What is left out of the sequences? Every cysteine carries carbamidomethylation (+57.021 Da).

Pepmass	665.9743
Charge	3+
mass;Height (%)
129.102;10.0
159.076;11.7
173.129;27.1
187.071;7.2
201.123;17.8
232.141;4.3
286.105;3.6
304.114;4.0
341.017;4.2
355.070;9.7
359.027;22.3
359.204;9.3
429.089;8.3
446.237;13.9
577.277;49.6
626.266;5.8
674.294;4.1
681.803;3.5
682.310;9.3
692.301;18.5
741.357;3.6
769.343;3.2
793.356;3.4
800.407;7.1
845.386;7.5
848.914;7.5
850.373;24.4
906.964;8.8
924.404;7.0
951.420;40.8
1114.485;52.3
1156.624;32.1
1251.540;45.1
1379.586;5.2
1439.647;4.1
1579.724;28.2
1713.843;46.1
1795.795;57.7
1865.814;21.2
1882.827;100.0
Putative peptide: ISSESLQHYTGTN[Deamidated]MSPSR, probability 0.99
Modifications: deamidation on N13
Elemental formula: C82H130N24O32S
Mass error: +0.4 ppm
Bonds covered: 12 of 17
Protein: Cytochrome b-c1 complex subunit 2, mitochondrial-like (LOC113496410, A0A7E5VSY1)
Organism: Trichoplusia ni
Precursor neutral mass: 1994.901 Da
Marked peaks: 159.076 (internal-TG); 173.129 (a2); 201.123 (b2); 286.105 (internal-SSE-H2O); 304.114 (internal-SSE); 359.204 (y3); 446.237 (y4); 577.277 (y5); 674.294 (y6-H2O); 692.301 (y6); 793.356 (y7); 850.373 (y8); 951.420 (y9); 1114.485 (y10); 1251.540 (y11); 1579.724 (y14); 1795.795 (y16); 1865.814 (y17-NH3); 1882.827 (y17)

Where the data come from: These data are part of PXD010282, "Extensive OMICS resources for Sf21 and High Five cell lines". The study covers Spodoptera frugiperda and Trichoplusia ni. The sample: strain: High Five; material: cells; extract: tryptic peptides, high pH reversed-phase prefractionated; method: MaxQuant Andromeda peak list, HCD FTMS. Digestion: trypsin. The software merged each recognised isotope cluster into one peak at charge 1.